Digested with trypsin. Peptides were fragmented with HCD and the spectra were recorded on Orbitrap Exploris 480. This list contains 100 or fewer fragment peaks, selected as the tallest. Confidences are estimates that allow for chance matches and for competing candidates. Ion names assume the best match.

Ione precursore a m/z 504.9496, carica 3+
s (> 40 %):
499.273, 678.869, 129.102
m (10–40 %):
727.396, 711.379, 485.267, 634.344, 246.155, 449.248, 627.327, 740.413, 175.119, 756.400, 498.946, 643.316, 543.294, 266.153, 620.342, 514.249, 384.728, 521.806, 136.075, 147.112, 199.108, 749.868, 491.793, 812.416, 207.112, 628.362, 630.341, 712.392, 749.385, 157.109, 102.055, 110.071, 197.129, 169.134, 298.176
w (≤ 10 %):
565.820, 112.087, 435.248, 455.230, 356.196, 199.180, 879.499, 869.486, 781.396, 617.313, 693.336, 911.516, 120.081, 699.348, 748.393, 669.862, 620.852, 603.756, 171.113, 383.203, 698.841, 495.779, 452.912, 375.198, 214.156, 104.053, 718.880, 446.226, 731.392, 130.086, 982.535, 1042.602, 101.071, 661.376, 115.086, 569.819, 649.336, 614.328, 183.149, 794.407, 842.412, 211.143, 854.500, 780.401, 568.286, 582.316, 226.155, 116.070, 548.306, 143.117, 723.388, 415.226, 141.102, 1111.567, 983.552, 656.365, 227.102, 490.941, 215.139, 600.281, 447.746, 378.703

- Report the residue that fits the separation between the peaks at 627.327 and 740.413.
  Gap of 113.086 observed, consistent with residue mass 113.084 for leucine or isoleucine (L/I).

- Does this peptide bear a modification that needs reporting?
  None to report.

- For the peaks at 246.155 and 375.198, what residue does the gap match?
  The peaks are 129.043 apart, matching glutamate (E) with residue mass 129.043.

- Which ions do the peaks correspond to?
  175.12,y_1
246.16,y_2
375.20,y_3
266.15,y_4(2+)
565.82,y_9(2+)
630.34,y_10(2+)
678.87,y_11(2+)
452.91,y_11(3+)
383.20,b_3
627.33,b_5
740.41,b_6
982.54,b_8
569.82,b_9(2+)
634.34,b_10(2+)
669.86,b_11(2+)
157.11,y_1-18
643.32,y_5-17
756.40,y_6-17
378.70,y_6-17(2+)
869.49,y_7-17
435.25,y_7-17(2+)
723.39,b_6-17
498.95,precursor-18(3+)
499.27,precursor-17(3+)
199.11,internal PE-28
227.10,internal PE
102.06,imm. E
104.05,imm. M
112.09,imm. R-17

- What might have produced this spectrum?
  RPEMLLLEREAR
Chance of being right: 99%
Competing matches: none found